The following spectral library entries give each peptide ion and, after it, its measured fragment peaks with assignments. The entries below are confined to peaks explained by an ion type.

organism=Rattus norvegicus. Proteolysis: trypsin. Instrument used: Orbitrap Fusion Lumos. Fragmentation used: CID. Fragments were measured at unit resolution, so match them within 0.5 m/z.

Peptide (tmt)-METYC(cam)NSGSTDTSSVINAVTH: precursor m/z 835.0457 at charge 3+
```text
356.2:6 = y3
427.3:7 = y4
541.2:25 = y5
542.2:4 = y5 isotope
654.4:50 = y6
655.4:13 = y6 isotope
671.9:10 = b10-H2O++
753.4:13 = y7
780.0:9 = b12-H2O++
788.8:34 = b12++
823.4:100 = b13-H2O++ or y8-NH3
914.4:8 = b5
916.6:75 = b15-H2O++
927.5:16 = y9
928.5:8 = y9 isotope
972.9:6 = b16-H2O++
982.2:32 = b16++
1028.5:14 = y10 or b6
1074.7:48 = b18++
1124.4:11 = b19++
1143.6:9 = y11
1144.7:4 = y11 isotope
1172.5:5 = b8
1173.5:4 = b8 isotope
1174.8:5 = b20++
1244.6:5 = y12
1259.5:6 = b9
```
P(correct): 0.99

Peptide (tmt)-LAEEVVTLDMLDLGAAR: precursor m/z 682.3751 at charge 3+
```text
246.2:10 = y2
317.2:29 = y3
374.2:40 = y4
487.2:20 = y5
533.9:49 = b8-H2O++
543.4:11 = b3
588.3:12 = y11++
600.4:47 = b9++
602.3:46 = y6
654.4:21 = b4-H2O
665.9:61 = b10++
713.5:11 = b11-H2O++
715.5:40 = y7
722.5:66 = b11++
771.5:19 = b5
836.6:51 = b13++
846.4:14 = y8
865.1:100 = b14++
870.5:43 = b6
900.6:41 = b15++
936.2:30 = b16++
961.5:25 = y9
971.5:9 = b7
1084.7:16 = b8
1199.7:9 = b9
```
P(correct): 0.99